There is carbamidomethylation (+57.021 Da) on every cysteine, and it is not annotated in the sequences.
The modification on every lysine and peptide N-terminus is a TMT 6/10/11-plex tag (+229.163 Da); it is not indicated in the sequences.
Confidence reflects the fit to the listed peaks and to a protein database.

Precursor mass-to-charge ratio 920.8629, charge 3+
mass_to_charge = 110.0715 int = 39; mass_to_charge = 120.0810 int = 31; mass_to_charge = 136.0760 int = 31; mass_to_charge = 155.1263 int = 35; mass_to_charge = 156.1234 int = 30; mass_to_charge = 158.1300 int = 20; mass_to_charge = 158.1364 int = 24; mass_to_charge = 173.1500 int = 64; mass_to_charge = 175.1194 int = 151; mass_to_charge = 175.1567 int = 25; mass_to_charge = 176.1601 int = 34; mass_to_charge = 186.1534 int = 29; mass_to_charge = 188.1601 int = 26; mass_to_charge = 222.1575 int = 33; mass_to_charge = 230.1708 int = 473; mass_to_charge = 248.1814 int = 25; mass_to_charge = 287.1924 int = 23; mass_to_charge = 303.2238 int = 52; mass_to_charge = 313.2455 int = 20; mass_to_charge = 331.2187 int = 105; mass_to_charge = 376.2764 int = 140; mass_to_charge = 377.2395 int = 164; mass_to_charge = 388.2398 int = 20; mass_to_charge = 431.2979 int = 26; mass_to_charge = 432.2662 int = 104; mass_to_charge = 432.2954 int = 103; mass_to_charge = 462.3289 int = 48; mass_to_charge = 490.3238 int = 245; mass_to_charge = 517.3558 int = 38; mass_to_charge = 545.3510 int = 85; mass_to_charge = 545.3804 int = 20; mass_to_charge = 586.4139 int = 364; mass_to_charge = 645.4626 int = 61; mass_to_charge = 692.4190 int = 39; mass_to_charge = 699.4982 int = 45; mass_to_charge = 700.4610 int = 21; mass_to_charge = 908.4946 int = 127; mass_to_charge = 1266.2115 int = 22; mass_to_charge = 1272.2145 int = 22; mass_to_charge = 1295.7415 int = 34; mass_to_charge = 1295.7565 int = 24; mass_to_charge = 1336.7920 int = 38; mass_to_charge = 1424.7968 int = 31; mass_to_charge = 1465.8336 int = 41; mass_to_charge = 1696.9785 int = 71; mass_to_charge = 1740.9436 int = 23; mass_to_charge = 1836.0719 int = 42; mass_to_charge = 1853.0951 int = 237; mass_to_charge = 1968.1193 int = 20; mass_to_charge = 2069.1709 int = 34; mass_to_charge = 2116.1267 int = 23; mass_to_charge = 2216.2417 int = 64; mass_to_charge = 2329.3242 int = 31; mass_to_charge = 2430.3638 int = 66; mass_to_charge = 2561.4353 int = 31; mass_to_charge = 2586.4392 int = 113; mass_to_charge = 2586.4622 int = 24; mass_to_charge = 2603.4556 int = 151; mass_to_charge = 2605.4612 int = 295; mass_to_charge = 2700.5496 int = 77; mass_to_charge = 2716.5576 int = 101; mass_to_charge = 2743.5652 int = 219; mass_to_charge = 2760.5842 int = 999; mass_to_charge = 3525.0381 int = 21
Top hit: TTIFTDAKESSTVFELKR
Estimated probability: 99%
PTMs: only the fixed ones; Theoretical neutral mass: 2759.5678 Da; Precursor mass error: -0.3 ppm; Matched intensity: 51%; Bonds covered: 11 of 17; Protein's organism: Homo sapiens; Observed mass: 2759.567 Da; Residues whose order the peaks leave open: A7-K8, S10-T12, V13-E15, L16-K17
Marked peaks:
- p, 2760.5842
- cleaved tag, 230.1708
- y12, 1853.0951
- y1, 175.1194
- b6, 908.4946
- b1, 331.2187
- b2, 432.2662
- b3, 545.3510
- y17, 2430.3638
- y15, 2216.2417
- y3, 645.4626
- a1, 303.2238
- y12-NH3, 1836.0719
- b9, 1465.8336
- b4, 692.4190
- a3, 517.3558
- b8, 1336.7920
- y14, 2069.1709
- immonium F, 120.0810
- y10, 1424.7968
- y16, 2329.3242
- b17, 2586.4622
- y9, 1295.7565
- b15, 2116.1267
- b12, 1740.9436
- y13, 1968.1193

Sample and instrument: Sampled organism(s): Homo sapiens. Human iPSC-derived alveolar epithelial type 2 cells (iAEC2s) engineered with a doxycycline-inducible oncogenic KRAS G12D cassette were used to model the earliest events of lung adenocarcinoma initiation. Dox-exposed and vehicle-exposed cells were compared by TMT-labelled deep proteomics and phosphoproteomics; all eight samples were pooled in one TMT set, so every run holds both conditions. Experimental condition: strain: iPSC line with NKX2-1 GFP and SFTPC tdTomato reporters; material: iPSC-derived alveolar epithelial type 2 cells; genotype: doxycycline-inducible KRAS G12D in AAVS1; extract: whole proteome; tmt mix: doxycycline vs vehicle. Protease for the digest: trypsin. The instrument used was Q Exactive HF-X. Note that fragments of known charge are reported as if singly charged.